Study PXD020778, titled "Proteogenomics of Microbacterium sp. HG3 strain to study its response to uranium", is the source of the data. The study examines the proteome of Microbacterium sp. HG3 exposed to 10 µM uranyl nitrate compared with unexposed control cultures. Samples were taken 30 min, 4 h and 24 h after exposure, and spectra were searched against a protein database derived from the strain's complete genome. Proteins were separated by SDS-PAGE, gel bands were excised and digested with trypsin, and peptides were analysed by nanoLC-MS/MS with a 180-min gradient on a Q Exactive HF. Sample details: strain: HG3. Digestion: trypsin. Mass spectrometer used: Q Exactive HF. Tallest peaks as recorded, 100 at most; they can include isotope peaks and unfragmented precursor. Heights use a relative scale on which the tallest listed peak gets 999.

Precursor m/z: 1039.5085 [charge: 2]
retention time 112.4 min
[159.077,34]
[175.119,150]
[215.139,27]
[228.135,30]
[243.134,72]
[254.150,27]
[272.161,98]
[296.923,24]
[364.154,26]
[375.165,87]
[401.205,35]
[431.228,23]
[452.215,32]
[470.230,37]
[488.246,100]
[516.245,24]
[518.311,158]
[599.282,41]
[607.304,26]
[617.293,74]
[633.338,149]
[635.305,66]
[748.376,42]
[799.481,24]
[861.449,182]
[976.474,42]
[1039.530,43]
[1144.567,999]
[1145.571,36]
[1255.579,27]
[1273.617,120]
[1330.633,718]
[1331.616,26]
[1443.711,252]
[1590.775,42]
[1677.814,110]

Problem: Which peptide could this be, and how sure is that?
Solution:
- SAIESFLGEPADLDDLMVR	near certain, 99%

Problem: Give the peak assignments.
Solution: 159.077 b2, 175.119 y1, 215.139 IE-CO internal, 243.134 IE internal, 254.150 b3-H2O, 272.161 b3, 401.205 b4, 470.230 b5-H2O, 518.311 y4, 607.304 a6, 617.293 b6-H2O, 633.338 y5, 635.305 b6, 748.376 b7, 861.449 y7, 976.474 y8, 1144.567 y10, 1145.571 y10 M+1, 1255.579 y11-H2O, 1273.617 y11, 1330.633 b13, 1443.711 y13, 1590.775 y14, 1677.814 y15